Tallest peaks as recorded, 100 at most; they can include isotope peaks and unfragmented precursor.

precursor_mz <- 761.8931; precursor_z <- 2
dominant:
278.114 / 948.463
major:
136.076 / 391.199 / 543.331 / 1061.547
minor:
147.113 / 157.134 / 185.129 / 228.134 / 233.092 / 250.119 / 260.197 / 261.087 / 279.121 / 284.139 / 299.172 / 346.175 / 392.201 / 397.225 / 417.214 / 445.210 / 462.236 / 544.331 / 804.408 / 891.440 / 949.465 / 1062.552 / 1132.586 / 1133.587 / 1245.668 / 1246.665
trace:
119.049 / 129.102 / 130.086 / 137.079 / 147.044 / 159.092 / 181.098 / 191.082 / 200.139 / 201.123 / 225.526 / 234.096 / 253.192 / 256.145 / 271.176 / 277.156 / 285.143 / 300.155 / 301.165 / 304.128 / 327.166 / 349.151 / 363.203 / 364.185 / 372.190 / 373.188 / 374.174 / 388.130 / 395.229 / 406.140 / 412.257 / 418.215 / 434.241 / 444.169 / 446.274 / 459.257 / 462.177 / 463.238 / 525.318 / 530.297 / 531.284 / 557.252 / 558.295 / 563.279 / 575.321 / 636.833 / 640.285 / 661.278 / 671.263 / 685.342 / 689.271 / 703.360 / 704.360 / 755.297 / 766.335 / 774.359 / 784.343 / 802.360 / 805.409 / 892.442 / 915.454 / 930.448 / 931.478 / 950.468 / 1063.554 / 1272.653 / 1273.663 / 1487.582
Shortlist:
1. YNLAIGSTC(cam)PWLK | 99%
PTMs: carbamidomethylation on C9
Error: +4.4 ppm
Share of listed intensity explained: 86%
Protein match: Protein AMBP (AMBP, P02760)
Protein positions: 45-57
Taxon: Homo sapiens
Stretches of unproven order: Y1-N2
Peak labels:
147.11 → y1
260.20 → y2
446.27 → y3
543.33 → y4
703.36 → y5
804.41 → y6
891.44 → y7
948.46 → y8
1061.55 → y9
1132.59 → y10
1245.67 → y11
278.11 → b2
391.20 → b3
462.24 → b4
575.32 → b5
129.10 → y1-H2O
130.09 → y1-NH3
525.32 → y4-H2O
930.45 → y8-H2O
261.09 → b2-NH3
373.19 → b3-H2O
374.17 → b3-NH3
445.21 → b4-NH3
558.30 → b5-NH3
250.12 → a2
363.20 → a3
434.24 → a4
157.13 → internal LA-CO
185.13 → internal LA
200.14 → internal NL-CO
228.13 → internal NL
256.15 → internal PW-CO
284.14 → internal PW
299.17 → internal NLA
397.23 → internal PWL
406.14 → internal GSTC(cam)
412.26 → internal NLAI
444.17 → internal C(cam)PW
557.25 → internal C(cam)PWL
136.08 → immonium Y
159.09 → immonium W
137.08 → immonium Y M+1
285.14 → internal PW M+1
392.20 → b3 M+1
463.24 → b4 M+1
544.33 → y4 M+1
704.36 → y5 M+1
805.41 → y6 M+1
892.44 → y7 M+1
949.47 → y8 M+1
950.47 → y8 M+2
1062.55 → y9 M+1
1063.55 → y9 M+2
1133.59 → y10 M+1
1246.67 → y11 M+1

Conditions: Biological source: Homo sapiens. Experimental condition: material: urine; clinical group: healthy; extract: protein fraction (ultrafiltration retentate, digested); fraction: fraction 3-5; method: LC-MS/MS, Q Exactive. MS2 fragmentation method: HCD.